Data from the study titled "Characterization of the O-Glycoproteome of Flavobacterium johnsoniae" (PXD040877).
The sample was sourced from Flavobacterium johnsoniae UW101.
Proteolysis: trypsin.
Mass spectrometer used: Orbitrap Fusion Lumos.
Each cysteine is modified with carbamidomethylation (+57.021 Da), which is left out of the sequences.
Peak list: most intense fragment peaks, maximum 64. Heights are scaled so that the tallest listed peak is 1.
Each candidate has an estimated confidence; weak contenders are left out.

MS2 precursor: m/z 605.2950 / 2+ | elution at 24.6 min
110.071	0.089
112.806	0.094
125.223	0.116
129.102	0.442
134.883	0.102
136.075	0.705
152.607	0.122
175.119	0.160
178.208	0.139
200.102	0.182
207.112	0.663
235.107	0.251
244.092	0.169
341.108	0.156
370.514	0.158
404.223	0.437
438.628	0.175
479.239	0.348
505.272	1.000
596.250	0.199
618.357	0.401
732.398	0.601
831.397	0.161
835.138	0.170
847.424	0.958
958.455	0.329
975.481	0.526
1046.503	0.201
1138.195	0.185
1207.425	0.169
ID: YAQDNLTGTAR
Confidence in the match: 0.99
Alternatives: nothing close
Calculated mass: 1208.5786 Da
Precursor error: -2.6 ppm
Share of listed intensity explained: 72%
Backbone bonds with an ion: 7 of 10
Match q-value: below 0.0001
Source protein: Membrane protein involved in aromatic hydrocarbon degradation (Fjoh_4941, A5FA29)
Species: Flavobacterium johnsoniae
Residues the ladder does not order: Y1-A2, G8-A10
Peak labels: immonium Y (136.075) | y1 (175.119) | internal-AQ (200.102) | a2 (207.112) | b2 (235.107) | internal-QD (244.092) | y4 (404.223) | y9-H2O²⁺ (479.239) | y5 (505.272) | y6 (618.357) | y7 (732.398) | y8 (847.424) | y9-NH3 (958.455) | y9 (975.481)